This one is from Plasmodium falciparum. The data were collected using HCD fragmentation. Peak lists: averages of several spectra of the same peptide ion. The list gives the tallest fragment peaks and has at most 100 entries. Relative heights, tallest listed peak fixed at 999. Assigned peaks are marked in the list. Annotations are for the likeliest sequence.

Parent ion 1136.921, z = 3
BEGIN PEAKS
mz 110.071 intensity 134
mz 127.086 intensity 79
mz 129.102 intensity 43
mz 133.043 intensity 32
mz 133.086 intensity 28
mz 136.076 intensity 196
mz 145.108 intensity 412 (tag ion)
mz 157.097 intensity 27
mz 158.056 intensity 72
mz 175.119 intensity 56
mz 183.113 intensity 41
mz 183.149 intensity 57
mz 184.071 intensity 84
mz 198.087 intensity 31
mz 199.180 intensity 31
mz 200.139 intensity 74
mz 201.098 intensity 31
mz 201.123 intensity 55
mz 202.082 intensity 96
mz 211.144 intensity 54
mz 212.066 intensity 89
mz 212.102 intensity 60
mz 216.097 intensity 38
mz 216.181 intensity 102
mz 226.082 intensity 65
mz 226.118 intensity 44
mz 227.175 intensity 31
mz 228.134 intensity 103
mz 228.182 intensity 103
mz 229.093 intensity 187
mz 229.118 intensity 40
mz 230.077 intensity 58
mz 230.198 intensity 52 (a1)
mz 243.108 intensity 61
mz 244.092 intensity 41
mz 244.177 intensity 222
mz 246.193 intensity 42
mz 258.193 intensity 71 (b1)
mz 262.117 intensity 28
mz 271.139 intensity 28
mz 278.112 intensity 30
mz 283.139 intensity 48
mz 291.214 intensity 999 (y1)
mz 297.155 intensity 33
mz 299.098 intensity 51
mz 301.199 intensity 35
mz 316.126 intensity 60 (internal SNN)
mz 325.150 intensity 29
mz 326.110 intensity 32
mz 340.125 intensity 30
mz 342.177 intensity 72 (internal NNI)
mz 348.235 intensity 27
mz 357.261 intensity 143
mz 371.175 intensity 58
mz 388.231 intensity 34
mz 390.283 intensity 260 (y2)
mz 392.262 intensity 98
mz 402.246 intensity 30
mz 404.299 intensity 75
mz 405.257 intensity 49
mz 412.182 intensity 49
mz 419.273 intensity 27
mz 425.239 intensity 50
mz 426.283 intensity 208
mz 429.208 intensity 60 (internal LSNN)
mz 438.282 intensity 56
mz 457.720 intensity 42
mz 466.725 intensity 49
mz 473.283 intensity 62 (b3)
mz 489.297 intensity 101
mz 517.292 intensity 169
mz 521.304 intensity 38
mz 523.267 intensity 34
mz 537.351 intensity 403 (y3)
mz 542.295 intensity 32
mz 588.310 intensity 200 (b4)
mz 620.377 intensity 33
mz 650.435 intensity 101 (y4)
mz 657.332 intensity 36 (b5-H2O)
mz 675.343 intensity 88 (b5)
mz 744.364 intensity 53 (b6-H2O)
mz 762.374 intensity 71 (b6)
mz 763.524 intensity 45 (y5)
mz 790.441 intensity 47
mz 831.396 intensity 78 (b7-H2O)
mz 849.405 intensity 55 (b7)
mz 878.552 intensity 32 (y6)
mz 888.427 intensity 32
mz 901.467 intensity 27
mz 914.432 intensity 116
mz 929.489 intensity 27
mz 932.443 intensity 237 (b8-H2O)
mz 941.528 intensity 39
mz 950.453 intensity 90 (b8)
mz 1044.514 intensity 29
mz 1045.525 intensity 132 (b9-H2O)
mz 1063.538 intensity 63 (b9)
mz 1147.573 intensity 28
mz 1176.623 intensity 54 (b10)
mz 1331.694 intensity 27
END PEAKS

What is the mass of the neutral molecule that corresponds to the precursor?
Applying (m/z − 1.00728) × 3 yields 3407.741 Da.

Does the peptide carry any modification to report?
Yes. To report: an iTRAQ 4-plex tag on the N-terminus and an iTRAQ 4-plex tag on K28.

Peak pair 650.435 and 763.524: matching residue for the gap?
Here the gap is 113.089, a match for leucine or isoleucine (L/I) with its residue mass of 113.084.

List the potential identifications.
{"(itraq4)-ITNDSSSTILSNNIINQNNNNDDLIFVK(itraq4)": "99%"}